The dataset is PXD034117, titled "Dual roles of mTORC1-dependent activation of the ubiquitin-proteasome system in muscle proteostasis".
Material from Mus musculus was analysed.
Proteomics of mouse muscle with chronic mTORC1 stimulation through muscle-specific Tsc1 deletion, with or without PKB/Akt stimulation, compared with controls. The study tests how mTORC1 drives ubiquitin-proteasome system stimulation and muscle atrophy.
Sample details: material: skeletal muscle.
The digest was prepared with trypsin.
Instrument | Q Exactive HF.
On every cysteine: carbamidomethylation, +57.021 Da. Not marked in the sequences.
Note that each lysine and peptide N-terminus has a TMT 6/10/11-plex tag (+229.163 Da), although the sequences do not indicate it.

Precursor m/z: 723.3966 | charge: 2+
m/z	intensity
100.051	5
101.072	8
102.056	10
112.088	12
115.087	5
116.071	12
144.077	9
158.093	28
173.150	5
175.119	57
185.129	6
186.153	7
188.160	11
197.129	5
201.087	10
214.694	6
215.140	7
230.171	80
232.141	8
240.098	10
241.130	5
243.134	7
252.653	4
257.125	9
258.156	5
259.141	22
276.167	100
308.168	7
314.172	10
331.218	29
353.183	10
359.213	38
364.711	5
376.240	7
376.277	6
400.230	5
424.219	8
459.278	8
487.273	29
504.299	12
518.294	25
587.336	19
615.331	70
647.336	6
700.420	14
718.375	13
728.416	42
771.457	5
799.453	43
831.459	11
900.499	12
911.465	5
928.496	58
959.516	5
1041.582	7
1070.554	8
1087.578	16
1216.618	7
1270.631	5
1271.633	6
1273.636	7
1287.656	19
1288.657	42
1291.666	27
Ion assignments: 175.12 [y1], 276.17 [y2], 518.29 [y4], 647.34 [y5], 718.38 [y6], 831.46 [y7], 959.52 [y8], 1087.58 [y9], 359.21 [b1], 487.27 [b2], 615.33 [b3], 728.42 [b4], 799.45 [b5], 928.50 [b6], 1041.58 [b7], 158.09 [y1-17], 258.16 [y2-18], 259.14 [y2-17], 1070.55 [y9-17], 911.47 [b6-17], 331.22 [a1], 459.28 [a2], 587.34 [a3], 700.42 [a4], 771.46 [a5], 900.50 [a6], 185.13 [internal LA], 201.09 [internal AE], 215.14 [internal EI-28], 243.13 [internal EI], 257.13 [internal QQ], 314.17 [internal LAE], 101.07 [Q immonium], 102.06 [E immonium], 112.09 [R-17 immonium], 230.17 [intact tag]
Top candidate: EQQLAEIETR, 0.99
Calculated mass: 1444.7725 Da
Error: +4.3 ppm
Explained intensity: 76%
Bond coverage: 9 of 9
Protein match: BOS complex subunit NOMO1 (Nomo1, Q6GQT9)
Position in protein: 700-709
Taxon: Mus musculus
Residues whose order the peaks leave open: none